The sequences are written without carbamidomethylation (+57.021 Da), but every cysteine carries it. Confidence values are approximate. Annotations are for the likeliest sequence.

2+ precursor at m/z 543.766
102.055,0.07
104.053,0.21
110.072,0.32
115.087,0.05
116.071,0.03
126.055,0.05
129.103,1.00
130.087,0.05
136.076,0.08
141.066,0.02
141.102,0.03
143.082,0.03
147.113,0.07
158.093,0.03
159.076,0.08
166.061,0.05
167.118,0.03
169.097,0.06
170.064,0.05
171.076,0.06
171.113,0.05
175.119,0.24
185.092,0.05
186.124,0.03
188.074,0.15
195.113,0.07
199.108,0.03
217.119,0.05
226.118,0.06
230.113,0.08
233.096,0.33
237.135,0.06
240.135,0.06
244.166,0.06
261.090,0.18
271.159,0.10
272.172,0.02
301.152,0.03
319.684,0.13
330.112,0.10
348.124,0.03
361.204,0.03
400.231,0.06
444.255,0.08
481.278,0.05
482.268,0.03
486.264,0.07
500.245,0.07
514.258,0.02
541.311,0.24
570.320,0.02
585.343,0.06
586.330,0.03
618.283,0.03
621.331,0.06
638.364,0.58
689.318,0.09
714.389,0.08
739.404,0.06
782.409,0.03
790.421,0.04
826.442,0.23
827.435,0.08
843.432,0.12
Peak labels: 175.119 -> y1 | 444.255 -> y4 | 541.311 -> y5 | 271.159 -> y5^2 | 638.364 -> y6 | 319.684 -> y6^2 | 739.404 -> y7 | 826.442 -> y8 | 261.090 -> b2 | 348.124 -> b3 | 158.093 -> y1-NH3 | 621.331 -> y6-NH3 | 361.204 -> y7-H2O^2 | 330.112 -> b3-H2O | 233.096 -> a2 | 141.102 -> int. PA-CO | 167.118 -> int. PP-CO | 169.097 -> int. PA | 171.113 -> int. TP-CO | 195.113 -> int. PP | 199.108 -> int. TP | 102.055 -> immonium E | 104.053 -> immonium M
Ranking: {"MESTPPPATR": "near certain"}
Mods: none; Elemental formula: C45H75N13O16S; Matched intensity: 46%; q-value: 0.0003; Source protein: Coronin (crn, Q7RXM4); Location: 427-436; Observed mass: 1085.517 Da

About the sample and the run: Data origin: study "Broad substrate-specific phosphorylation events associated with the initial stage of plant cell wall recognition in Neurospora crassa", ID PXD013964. The sample analysed here came from Neurospora crassa. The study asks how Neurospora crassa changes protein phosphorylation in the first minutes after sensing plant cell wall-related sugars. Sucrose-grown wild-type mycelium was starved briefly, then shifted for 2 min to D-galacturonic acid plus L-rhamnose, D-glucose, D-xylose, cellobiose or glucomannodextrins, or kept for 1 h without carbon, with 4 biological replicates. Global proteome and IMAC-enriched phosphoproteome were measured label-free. Conditions of this sample: strain: FGSC 2489; genotype: wild type; medium: Vogel's salts, pre-grown on 2% sucrose; treatment: D-galacturonic acid + L-rhamnose; dose: 1 mM each; time: 2 minute. The protease used was trypsin. MS instrument: Q Exactive.